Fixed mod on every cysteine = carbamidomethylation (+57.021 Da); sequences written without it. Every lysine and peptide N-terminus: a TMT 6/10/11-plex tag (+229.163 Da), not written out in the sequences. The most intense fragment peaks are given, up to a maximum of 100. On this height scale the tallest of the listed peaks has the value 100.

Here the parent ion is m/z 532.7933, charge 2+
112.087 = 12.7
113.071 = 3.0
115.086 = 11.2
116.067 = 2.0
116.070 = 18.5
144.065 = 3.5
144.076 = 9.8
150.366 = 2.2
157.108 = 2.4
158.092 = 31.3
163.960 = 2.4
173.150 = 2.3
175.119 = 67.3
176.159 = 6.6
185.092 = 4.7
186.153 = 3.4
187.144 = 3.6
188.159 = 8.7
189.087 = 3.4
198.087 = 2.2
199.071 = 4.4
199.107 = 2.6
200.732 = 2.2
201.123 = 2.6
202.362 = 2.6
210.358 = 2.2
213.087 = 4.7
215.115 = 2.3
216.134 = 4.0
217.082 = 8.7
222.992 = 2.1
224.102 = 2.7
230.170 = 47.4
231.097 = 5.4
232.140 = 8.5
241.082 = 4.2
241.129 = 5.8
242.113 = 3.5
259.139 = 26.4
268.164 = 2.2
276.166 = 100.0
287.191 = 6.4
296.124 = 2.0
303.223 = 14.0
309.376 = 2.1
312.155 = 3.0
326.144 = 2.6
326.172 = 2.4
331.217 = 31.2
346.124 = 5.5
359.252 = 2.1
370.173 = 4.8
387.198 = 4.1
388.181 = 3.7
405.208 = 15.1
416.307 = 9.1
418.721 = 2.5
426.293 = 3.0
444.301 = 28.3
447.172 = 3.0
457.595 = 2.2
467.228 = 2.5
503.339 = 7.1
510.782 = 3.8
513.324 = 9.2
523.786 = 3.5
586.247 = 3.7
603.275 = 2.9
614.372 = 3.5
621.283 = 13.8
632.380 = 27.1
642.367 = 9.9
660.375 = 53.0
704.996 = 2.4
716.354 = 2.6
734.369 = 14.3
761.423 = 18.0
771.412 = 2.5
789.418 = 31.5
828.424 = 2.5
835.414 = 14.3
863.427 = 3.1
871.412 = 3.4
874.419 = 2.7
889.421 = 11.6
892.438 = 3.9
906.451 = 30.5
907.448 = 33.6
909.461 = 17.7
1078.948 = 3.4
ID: TLSEETR [98%]
Mods: only the fixed ones | Molecular formula: C41[13C]4H78N11[15N]O17 | Explained intensity: 68% | Backbone bonds with an ion: 5 of 6 | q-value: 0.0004 | Observed mass: 1063.572 Da | Residues the ladder does not order: S3-E4
Marked peaks: {"R-NH3 immonium": 112.09, "y1-H2O": 157.11, "y1-NH3": 158.09, "y1": 175.12, "SE-CO internal": 189.09, "SE-H2O internal": 199.07, "LS internal": 201.12, "ET-H2O internal": 213.09, "SE internal": 217.08, "cleaved tag": 230.17, "ET internal": 231.10, "y2-NH3": 259.14, "y2": 276.17, "a1": 303.22, "b1": 331.22, "SEE internal": 346.12, "y3-H2O": 387.20, "y3-NH3": 388.18, "y3": 405.21, "a2": 416.31, "b2-H2O": 426.29, "b2": 444.30, "SEET internal": 447.17, "a3": 503.34, "b3-H2O": 513.32, "parent-H2O^2": 523.79, "y5-H2O": 603.28, "y5": 621.28, "a4": 632.38, "b4-H2O": 642.37, "b4": 660.38, "y6-H2O": 716.35, "y6": 734.37, "a5": 761.42, "b5-H2O": 771.41, "b5": 789.42}

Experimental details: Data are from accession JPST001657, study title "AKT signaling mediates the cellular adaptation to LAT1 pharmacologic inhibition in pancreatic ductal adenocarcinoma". Sample origin: Homo sapiens. The proteins were cleaved with trypsin. Data acquired on Q Exactive.